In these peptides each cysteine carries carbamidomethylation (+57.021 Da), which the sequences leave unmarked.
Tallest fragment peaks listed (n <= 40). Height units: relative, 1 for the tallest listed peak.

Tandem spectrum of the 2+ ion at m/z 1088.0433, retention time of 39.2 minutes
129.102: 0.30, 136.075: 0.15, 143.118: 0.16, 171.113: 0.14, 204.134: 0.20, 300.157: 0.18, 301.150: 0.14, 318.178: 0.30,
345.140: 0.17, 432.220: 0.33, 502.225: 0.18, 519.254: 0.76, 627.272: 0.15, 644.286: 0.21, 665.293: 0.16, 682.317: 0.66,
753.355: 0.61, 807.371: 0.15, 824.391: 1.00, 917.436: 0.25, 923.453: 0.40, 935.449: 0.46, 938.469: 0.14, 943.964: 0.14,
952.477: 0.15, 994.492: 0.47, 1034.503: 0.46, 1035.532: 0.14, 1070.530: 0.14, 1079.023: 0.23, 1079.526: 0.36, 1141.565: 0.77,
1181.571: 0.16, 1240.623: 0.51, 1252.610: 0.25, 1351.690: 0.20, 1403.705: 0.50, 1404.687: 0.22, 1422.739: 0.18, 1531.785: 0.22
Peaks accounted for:
204.134 → y2
318.178 → y3
432.220 → y4
519.254 → y5
682.317 → y6
753.355 → y7
824.391 → y8
923.453 → y9
994.492 → y10
1141.565 → y11
1240.623 → y12
1403.705 → y13
1531.785 → y14
938.469 → y17++
171.113 → b2
300.157 → b3
644.286 → b6
935.449 → b8
1034.503 → b9
1181.571 → b10
1252.610 → b11
1351.690 → b12
1422.739 → b13
129.102 → y1-H2O
301.150 → y3-NH3
502.225 → y5-NH3
665.293 → y6-NH3
807.371 → y8-NH3
627.272 → b6-NH3
917.436 → b8-H2O
143.118 → a2
1079.023 → precursor-H2O++
1079.526 → precursor-NH3++
345.140 → int(ETN)
136.075 → immonium Y
Best hit: GLETNEKYVFAVAAYSNNGK - very strong, 99%
PTMs: none; Elemental formula: C97H147N25O32; Share of listed intensity explained: 94%; Neutral mass: 2174.072 Da; Order not fixed by the main ion series: G1-L2, T4-E6, G19-K20

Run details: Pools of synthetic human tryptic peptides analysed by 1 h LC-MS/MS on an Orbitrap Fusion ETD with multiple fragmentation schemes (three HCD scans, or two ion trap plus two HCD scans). Recorded for this sample: run type: standard. The experiment used HCD for fragmentation. Source: synthetic peptides.